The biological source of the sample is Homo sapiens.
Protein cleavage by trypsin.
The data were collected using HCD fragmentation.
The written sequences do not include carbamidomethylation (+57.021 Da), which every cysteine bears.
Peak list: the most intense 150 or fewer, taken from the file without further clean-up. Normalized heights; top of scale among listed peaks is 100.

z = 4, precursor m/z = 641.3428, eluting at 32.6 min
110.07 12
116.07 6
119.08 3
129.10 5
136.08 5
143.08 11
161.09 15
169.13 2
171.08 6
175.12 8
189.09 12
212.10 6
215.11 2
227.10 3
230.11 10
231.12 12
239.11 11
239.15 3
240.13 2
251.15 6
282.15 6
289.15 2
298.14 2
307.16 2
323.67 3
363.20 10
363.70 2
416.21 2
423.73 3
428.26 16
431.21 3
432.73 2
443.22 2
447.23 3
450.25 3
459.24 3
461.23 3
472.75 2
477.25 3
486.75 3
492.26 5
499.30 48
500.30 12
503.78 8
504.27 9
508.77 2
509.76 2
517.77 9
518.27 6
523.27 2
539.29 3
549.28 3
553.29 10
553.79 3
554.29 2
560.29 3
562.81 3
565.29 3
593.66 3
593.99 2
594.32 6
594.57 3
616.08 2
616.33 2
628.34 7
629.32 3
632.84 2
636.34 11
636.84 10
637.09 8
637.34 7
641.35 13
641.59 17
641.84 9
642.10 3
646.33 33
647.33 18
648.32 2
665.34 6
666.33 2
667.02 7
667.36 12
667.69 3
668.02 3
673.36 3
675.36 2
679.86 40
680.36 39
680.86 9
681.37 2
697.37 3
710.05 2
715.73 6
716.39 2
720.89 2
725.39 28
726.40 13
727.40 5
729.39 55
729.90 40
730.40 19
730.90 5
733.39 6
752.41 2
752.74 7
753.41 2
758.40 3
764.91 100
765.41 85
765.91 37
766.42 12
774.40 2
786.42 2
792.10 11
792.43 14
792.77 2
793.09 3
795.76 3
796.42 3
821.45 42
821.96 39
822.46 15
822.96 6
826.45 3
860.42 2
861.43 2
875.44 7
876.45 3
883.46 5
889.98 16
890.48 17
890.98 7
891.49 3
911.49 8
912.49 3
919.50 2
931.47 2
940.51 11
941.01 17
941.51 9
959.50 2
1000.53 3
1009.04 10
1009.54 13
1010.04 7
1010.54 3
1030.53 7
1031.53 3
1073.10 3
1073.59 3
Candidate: TSTQKHTHLAVSFGRSVPEAPVGR
How sure: 0.99
Elemental formula: C111H180N36O34
Calculated monoisotopic mass: 2561.3463 Da
Precursor error: -1.6 ppm
Share of listed intensity explained: 76%
Taxon: Homo sapiens
Observed mass: 2561.342 Da
Peak assignments:
m/z 175.12: y1
m/z 428.26: y4
m/z 499.30: y5
m/z 628.34: y6
m/z 725.39: y7
m/z 363.20: y7^2
m/z 911.49: y9
m/z 562.81: y11^2
m/z 636.34: y12^2
m/z 679.86: y13^2
m/z 729.39: y14^2
m/z 764.91: y15^2
m/z 821.45: y16^2
m/z 889.98: y17^2
m/z 593.66: y17^3
m/z 940.51: y18^2
m/z 1009.04: y19^2
m/z 1073.10: y20^2
m/z 715.73: y20^3
m/z 792.10: y22^3
m/z 594.32: y22^4
m/z 616.08: y23^4
m/z 189.09: b2
m/z 461.23: b8^2
m/z 517.77: b9^2
m/z 553.29: b10^2
m/z 215.11: y2-NH3
m/z 720.89: y14-NH3^2
m/z 1000.53: y19-NH3^2
m/z 171.08: b2-H2O
m/z 665.34: b6-H2O
m/z 508.77: b9-H2O^2
m/z 861.43: b16-NH3^2
m/z 959.50: b18-NH3^2
m/z 161.09: a2
m/z 637.09: precursor-NH3^4
m/z 641.35: precursor^4
m/z 212.10: internal-TQ-H2O
m/z 227.10: internal-PE
m/z 230.11: internal-TQ
m/z 239.11: internal-HT
m/z 251.15: internal-HL
m/z 298.14: internal-PEA
m/z 110.07: immonium H
m/z 363.70: y7^2+i
m/z 500.30: y5+i
m/z 518.27: b9^2+i
m/z 553.79: b10^2+i
m/z 554.29: b10^2+2i
m/z 593.99: y17^3+i
m/z 594.57: y22^4+i
m/z 616.33: y23^4+i
m/z 636.84: y12^2+i
m/z 637.34: precursor-NH3^4+i
m/z 680.36: y13^2+i
m/z 680.86: y13^2+2i
m/z 681.37: y13^2+3i
m/z 726.40: y7+i
m/z 727.40: y7+2i
m/z 729.90: y14^2+i
m/z 730.40: y14^2+2i
m/z 730.90: y14^2+3i
m/z 765.41: y15^2+i
m/z 765.91: y15^2+2i
m/z 766.42: y15^2+3i
m/z 792.43: y22^3+i
m/z 792.77: y22^3+2i
m/z 821.96: y16^2+i
m/z 822.46: y16^2+2i
m/z 822.96: y16^2+3i
m/z 890.48: y17^2+i
m/z 890.98: y17^2+2i
m/z 891.49: y17^2+3i
m/z 912.49: y9+i
m/z 941.01: y18^2+i
m/z 941.51: y18^2+2i
m/z 1009.54: y19^2+i
m/z 1010.04: y19^2+2i
m/z 1010.54: y19^2+3i